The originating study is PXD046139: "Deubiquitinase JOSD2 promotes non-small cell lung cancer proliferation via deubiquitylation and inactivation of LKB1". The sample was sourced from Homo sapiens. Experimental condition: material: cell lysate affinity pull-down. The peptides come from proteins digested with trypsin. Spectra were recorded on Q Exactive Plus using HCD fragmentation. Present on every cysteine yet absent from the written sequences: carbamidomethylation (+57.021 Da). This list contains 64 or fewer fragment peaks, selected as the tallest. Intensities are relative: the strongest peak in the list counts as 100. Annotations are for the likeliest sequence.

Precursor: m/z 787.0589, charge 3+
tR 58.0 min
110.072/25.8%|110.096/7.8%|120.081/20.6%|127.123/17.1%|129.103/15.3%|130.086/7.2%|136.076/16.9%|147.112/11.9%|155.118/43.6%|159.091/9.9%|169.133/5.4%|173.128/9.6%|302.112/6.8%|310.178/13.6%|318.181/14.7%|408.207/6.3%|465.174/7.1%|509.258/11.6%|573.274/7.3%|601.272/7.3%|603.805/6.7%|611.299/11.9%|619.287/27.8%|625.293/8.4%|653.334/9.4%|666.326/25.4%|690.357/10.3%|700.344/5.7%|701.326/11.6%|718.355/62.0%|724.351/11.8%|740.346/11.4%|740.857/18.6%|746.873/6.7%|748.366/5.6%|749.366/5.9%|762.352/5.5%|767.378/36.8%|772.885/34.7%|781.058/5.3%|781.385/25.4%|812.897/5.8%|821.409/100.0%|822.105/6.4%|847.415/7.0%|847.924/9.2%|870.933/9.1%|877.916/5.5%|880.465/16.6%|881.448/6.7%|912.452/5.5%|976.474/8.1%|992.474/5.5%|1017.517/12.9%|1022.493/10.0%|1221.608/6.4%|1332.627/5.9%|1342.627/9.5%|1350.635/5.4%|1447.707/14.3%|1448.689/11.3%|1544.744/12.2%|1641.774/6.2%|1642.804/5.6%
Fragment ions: immonium H 110.072 | immonium F 120.081 | a1 127.123 | y1-H2O 129.103 | y1-NH3 130.086 | immonium Y 136.076 | y1 147.112 | b1 155.118 | immonium W 159.091 | int WD 302.112 | y2 310.178 | b2 318.181 | b6++ 408.207 | int YWD 465.174 | y8++ 509.258 | b4-H2O 601.272 | b4 619.287 | int PPPGFE 625.293 | y5 666.326 | a5 690.357 | b5-H2O 700.344 | b5-NH3 701.326 | b5 718.355 | y12++ 724.351 | b12++ 740.346 | y6-H2O 749.366 | y6 767.378 | y13++ 772.885 | precursor-H2O+++ 781.058 | precursor-NH3+++ 781.385 | y14-NH3++ 812.897 | y14++ 821.409 | b14++ 847.415 | b14++ isotope 847.924 | y15++ 870.933 | y7 880.465 | b7 912.452 | b8-NH3 992.474 | y8 1017.517 | y11-H2O 1332.627 | b11 1342.627 | y11 1350.635 | y12 1447.707 | y13 1544.744
Proposed sequence: (+26.02)-KYWDVPPPGFEHITPMQYK 0.90
Theoretical neutral mass: 2358.1507 Da
Intensity explained: 82%
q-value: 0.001
Organism: Homo sapiens
Precursor neutral mass: 2358.155 Da
Stretches of unproven order: W3-D4, G9-E11, P15-Q17